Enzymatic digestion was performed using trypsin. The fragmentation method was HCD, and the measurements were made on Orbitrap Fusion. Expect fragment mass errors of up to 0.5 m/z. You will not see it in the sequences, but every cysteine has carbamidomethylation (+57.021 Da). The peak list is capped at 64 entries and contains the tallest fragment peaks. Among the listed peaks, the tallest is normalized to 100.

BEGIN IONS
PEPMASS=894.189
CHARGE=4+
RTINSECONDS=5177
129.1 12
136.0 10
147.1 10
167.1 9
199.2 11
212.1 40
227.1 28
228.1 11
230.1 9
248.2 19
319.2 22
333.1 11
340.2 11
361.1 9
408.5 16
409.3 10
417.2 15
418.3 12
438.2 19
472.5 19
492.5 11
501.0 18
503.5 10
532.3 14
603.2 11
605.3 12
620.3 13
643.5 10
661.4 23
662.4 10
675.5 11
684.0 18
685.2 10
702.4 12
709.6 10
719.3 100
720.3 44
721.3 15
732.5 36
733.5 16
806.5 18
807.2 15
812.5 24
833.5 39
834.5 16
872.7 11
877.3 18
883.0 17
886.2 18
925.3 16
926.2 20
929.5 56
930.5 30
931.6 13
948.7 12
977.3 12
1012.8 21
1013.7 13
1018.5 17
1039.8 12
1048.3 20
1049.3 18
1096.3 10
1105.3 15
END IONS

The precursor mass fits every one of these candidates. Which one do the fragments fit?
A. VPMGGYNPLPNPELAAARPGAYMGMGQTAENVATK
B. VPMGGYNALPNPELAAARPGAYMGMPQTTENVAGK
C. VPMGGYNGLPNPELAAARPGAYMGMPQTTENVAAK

A. b and y ion matches: 19 for A, 4 for B and 9 for C.

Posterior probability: 99%
Assigned peaks:
| m/z | ion |
|---|---|
| 129.1 | y_1-H2O+ |
| 136.0 | imm Y |
| 147.1 | y_1+ |
| 248.2 | y_2+ |
| 319.2 | y_3+ |
| 417.2 | y_8++ |
| 418.3 | y_4+ |
| 532.3 | y_5+ |
| 605.3 | b_6+ |
| 661.4 | y_6+ |
| 662.4 | y_6+ 13C |
| 719.3 | b_7+ |
| 720.3 | b_7+ 13C |
| 732.5 | y_7+ |
| 733.5 | y_7+ 13C |
| 833.5 | y_8+ |
| 834.5 | y_8+ 13C |
| 925.3 | b_18++ |
| 929.5 | b_9+ |
| 930.5 | b_9+ 13C |
| 977.3 | y_19++ |
| 1012.8 | y_20++ |
| 1018.5 | y_10+ |
| 1048.3 | y_21++ |